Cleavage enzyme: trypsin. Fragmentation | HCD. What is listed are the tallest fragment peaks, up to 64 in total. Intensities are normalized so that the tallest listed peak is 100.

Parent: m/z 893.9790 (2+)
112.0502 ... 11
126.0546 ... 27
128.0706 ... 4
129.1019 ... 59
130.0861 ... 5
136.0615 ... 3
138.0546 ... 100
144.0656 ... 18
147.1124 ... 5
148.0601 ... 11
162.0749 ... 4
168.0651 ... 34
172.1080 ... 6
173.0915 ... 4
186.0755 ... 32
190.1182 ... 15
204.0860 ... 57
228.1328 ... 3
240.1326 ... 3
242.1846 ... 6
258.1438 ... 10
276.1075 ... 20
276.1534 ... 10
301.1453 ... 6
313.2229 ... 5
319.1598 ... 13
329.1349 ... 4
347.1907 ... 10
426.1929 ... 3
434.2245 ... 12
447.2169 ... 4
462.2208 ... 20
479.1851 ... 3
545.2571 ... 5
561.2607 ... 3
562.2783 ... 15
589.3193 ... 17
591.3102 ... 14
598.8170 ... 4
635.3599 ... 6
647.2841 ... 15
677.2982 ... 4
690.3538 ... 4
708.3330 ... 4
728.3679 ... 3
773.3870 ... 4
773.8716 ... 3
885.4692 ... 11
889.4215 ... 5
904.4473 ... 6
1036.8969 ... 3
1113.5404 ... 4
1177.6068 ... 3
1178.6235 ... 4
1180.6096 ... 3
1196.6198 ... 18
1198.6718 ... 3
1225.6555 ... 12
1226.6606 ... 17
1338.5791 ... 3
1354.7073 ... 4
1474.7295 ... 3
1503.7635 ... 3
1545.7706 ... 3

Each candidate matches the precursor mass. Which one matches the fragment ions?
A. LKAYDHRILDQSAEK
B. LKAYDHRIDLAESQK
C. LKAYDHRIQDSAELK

A - LKAYDHRILDQSAEK. b and y ions that find a matching peak: 16 for A, 12 for B and 10 for C.

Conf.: 99%
Fragment assignments:
m/z 129.1019: y1-H2O
m/z 130.0861: y1-NH3
m/z 147.1124: y1
m/z 242.1846: b2
m/z 258.1438: y2-H2O
m/z 276.1534: y2
m/z 313.2229: b3
m/z 347.1907: y3
m/z 434.2245: y4
m/z 545.2571: y5-NH3
m/z 562.2783: y5
m/z 591.3102: b5
m/z 598.8170: y10++
m/z 677.2982: y6
m/z 728.3679: b6
m/z 773.3870: y13++
m/z 885.4692: parent-NH3++
m/z 1178.6235: y10-H2O
m/z 1196.6198: y10
m/z 1225.6555: b10
m/z 1226.6606: b10 13C
m/z 1474.7295: y12
m/z 1545.7706: y13